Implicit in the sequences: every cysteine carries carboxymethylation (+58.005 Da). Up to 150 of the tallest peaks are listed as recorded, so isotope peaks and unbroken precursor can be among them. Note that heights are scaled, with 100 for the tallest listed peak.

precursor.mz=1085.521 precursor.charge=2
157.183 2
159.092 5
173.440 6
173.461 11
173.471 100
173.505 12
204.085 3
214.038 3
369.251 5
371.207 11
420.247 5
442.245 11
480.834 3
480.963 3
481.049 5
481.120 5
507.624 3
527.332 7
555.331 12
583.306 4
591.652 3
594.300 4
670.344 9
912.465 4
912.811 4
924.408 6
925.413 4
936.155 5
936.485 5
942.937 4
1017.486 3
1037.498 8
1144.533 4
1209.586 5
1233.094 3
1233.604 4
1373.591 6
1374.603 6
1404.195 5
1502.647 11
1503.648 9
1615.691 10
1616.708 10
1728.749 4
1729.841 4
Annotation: 420.247 = y4+ | 583.306 = y5+ | 670.344 = y6+ | 1144.533 = y10+ | 1373.591 = y12+ | 1502.647 = y13+ | 1615.691 = y14+ | 371.207 = b3+ | 442.245 = b4+ | 555.331 = b5+ | 912.465 = b8+ | 527.332 = a5+ | 159.092 = W immonium | 1374.603 = y12+ iso1 | 1503.648 = y13+ iso1 | 1616.708 = y14+ iso1
Peptide: LAWALIEDNCEALSYTATK (prob. 99%)
Modifications: only the fixed ones
Chemical formula: C96H148N22O33S
Monoisotopic mass: 2169.0300 Da
Bond coverage: 10 of 18
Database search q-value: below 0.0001
Residues whose order the peaks leave open: L1-W3, C10-L13, T16-K19

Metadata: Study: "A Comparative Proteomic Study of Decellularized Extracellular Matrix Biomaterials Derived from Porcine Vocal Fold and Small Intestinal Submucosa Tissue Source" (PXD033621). This sample is of Sus scrofa origin. The study compares the proteomes of decellularized extracellular matrix (dECM) biomaterials from two porcine tissue sources. Native vocal fold tissue, vocal fold dECM, and a commercial small intestinal submucosa dECM were each analysed in six runs. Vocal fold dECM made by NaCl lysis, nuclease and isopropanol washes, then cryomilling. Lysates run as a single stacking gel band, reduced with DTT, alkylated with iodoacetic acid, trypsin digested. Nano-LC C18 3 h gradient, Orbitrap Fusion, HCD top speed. Proteolysis was carried out with trypsin. What were the spectra measured on? Orbitrap Fusion.